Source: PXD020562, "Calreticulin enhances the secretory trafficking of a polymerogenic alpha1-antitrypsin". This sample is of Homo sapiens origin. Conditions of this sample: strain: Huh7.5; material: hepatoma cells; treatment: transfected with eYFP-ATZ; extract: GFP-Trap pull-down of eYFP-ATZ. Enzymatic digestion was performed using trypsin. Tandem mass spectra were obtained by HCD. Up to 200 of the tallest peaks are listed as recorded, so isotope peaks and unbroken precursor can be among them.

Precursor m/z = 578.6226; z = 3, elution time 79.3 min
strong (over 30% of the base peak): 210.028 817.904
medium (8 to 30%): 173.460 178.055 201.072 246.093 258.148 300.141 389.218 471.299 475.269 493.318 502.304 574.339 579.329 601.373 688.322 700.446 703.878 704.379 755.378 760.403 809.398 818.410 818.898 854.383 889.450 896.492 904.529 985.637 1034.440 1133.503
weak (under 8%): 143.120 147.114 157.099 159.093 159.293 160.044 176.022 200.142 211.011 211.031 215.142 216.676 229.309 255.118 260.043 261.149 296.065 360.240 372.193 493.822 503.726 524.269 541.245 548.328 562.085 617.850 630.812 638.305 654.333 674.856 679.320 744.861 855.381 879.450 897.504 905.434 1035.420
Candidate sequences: none found
Observed mass: 1732.846 Da